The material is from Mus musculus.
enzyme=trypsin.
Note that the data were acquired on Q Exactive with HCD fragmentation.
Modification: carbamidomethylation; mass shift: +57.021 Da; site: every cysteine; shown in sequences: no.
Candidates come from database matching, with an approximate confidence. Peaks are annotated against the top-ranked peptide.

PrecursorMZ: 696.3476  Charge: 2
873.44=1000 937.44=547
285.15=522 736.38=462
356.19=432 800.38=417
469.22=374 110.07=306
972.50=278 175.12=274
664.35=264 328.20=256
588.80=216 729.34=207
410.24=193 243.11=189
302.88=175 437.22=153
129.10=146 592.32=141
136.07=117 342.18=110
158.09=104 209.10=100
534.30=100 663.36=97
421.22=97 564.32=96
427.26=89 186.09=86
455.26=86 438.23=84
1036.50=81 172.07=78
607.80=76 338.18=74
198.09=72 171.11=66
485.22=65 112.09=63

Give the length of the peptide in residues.
Length: 12 residues.

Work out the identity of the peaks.
175.12,y1 +R
338.18,y2 +Y
485.22,y3 +M(ox)
729.34,y5 +MI
800.38,y6 +A
937.44,y7 +H
469.22,y7++
1036.50,y8 +V
171.11,b2 +LG
285.15,b3 +N
356.19,b4 +A
455.26,b5 +V
592.32,b6 +H
663.36,b7 +A
158.09,y1-NH3
421.22,y3-CH4SO
534.30,y4-CH4SO
736.38,y6-CH4SO
873.44,y7-CH4SO
437.22,y7-CH4SO++
972.50,y8-CH4SO
438.23,b5-NH3
328.20,a4
427.26,a5
564.32,a6
664.35,precursor-CH4SO++
172.07,GN internal
186.09,NA internal
209.10,HA internal
243.11,GNA internal
342.18,GNAV internal
110.07,H immonium
112.09,R-NH3 immonium
136.07,Y immonium

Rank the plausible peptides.
LGNAVHAMIM(ox)YR
Probability correct: 0.95
Alternatives: none

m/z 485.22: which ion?
m/z 485.22 corresponds to y3, i.e. the last 3 residues (MYR), charge 1+.

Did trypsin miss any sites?
No missed cleavages.